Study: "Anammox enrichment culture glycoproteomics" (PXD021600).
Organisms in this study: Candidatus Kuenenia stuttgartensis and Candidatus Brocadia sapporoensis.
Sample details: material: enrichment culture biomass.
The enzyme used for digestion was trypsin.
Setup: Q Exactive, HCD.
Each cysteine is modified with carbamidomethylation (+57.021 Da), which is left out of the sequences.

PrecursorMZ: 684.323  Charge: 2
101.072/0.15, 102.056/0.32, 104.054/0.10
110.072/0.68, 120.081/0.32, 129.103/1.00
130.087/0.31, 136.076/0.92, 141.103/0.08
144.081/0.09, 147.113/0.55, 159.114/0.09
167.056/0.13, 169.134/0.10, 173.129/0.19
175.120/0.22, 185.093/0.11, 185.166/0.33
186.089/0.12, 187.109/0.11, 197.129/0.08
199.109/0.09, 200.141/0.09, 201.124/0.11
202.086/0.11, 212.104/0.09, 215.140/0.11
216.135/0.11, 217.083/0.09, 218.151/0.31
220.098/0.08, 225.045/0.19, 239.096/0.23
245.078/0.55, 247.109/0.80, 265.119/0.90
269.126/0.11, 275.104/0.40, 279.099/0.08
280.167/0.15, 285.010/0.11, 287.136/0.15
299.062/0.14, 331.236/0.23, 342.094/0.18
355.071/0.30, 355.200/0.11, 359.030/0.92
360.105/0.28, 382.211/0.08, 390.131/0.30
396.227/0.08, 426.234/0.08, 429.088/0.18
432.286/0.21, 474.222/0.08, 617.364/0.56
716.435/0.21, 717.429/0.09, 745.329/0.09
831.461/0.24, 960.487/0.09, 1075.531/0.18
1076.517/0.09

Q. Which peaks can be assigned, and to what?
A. 147.113: y_1 | 218.151: y_2 | 331.236: y_3 | 432.286: y_4 | 617.364: y_6 | 716.435: y_7 | 831.461: y_8 | 1075.531: y_10 | 129.103: y_1-H2O | 130.087: y_1-NH3 | 200.141: y_2-H2O | 201.124: y_2-NH3 | 275.104: b_2-H2O | 390.131: b_3-H2O | 102.056: a_1 | 265.119: a_2 | 269.126: int(GQT-H2O) | 287.136: int(GQT) | 342.094: int(DED-H2O) | 360.105: int(DED) | 101.072: imm(Q) | 136.076: imm(Y)

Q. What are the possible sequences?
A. EYDEDVGQTLAK (prob. 0.99)

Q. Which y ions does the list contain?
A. y1, y2, y3, y4, y6, y7, y8 and y10.

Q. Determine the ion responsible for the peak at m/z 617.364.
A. The m/z 617.364 peak is y_6, meaning the last 6 residues (GQTLAK), charge 1+.

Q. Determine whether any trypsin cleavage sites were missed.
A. No.